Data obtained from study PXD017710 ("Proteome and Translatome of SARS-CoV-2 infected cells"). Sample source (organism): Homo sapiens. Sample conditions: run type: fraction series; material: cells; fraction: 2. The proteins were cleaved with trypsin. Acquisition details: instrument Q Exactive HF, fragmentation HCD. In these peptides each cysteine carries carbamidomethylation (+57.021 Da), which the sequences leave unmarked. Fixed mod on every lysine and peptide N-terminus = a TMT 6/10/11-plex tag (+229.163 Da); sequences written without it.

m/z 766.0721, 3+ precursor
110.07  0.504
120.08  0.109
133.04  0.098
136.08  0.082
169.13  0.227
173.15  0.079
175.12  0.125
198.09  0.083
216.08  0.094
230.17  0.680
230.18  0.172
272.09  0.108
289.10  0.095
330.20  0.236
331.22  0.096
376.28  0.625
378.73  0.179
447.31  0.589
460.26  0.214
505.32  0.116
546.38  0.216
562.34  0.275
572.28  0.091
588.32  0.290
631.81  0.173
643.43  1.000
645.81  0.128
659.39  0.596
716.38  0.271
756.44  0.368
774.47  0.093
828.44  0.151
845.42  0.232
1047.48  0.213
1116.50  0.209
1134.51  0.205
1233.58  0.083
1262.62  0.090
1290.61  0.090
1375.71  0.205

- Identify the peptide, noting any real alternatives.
  ERPTDEEGFLHPPGEK
How sure: almost certain
Other candidates: none in contention

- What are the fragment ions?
  110.07: Imm-H | 120.08: Imm-F | 230.17: tag ion | 330.20: y4^2+ | 331.22: a1 | 376.28: y1 | 378.73: y5^2+ | 505.32: y2 | 562.34: y3 | 572.28: b8^2+ | 645.81: b9^2+ | 659.39: y4 | 756.44: y5 | 828.44: b5 | 1262.62: a9 | 1290.61: b9

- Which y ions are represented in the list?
  y1, y2, y3, y4 and y5.

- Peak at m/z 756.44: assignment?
  The peak at m/z 756.44 is assigned to y5, which represents the last 5 residues (PPGEK), charge 1+.

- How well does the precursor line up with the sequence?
  The calculated value is m/z 766.0706, and the resulting error is +1.9 ppm.